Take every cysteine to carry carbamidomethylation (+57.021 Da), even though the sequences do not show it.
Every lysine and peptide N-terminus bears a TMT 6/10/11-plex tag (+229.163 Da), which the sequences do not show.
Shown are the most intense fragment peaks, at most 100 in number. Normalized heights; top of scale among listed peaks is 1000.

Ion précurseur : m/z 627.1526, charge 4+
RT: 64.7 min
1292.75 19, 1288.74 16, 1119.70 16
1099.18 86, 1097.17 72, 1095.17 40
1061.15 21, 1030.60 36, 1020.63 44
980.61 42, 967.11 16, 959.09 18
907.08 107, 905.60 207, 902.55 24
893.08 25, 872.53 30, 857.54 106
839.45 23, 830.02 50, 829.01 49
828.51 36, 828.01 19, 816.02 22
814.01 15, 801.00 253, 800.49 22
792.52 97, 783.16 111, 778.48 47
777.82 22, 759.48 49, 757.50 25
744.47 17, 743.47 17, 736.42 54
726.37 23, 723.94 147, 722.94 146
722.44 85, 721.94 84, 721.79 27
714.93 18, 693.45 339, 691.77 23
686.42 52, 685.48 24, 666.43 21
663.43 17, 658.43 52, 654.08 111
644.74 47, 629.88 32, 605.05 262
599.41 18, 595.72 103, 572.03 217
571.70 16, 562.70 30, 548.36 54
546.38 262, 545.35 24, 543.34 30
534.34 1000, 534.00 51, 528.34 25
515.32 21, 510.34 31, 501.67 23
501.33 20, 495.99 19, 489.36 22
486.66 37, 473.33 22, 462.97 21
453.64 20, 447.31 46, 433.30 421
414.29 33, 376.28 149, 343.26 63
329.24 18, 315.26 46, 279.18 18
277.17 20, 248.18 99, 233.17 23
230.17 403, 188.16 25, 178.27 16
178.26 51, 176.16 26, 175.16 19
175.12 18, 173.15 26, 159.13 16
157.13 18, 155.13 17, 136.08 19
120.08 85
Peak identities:
ion	m/z
y1 +K	376.28
y2 +G	433.30
y3 +L	546.38
y4 +F	693.45
y5 +V	792.52
y6 +L	905.60
y7 +D	1020.63
y8 +V	1119.70
y13^3	721.79
b1 +L	343.26
b2 +A	414.29
b3 +E	543.34
b5^2 +KE	515.32
b6^3 +K	462.97
b7^3 +V	495.99
b8^2 +D	801.00
b8^3	534.34
b9^2 +L	857.54
b9^3	572.03
b10^2 +V	907.08
b10^3	605.05
b11^2 +F	980.61
b11^3	654.08
b12^3 +L	691.77
a1	315.26
imm F	120.08
cleaved tag	230.17
Likeliest peptide: LAEKEKVDLVFLGK (99%)
Mods: only the fixed ones
Molecular formula: C106[13C]16H205N21[15N]4O29
Error: +2.4 ppm
From protein: Electron transfer flavoprotein subunit beta (Etfb, G3IDB9)
Location: 111-124
Measured neutral mass: 2504.581 Da
Order not fixed by the main ion series: K4-E5

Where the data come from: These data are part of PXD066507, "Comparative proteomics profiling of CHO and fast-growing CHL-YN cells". Organism: Cricetulus griseus. Sample details: tmt channels: CHO-K1-IgG cells, CHL-YN-IgG cells, lung tissue (triplicates); fraction: 24. The proteins underwent trypsin digestion. Instrument: Orbitrap Fusion Lumos (fragmentation by HCD).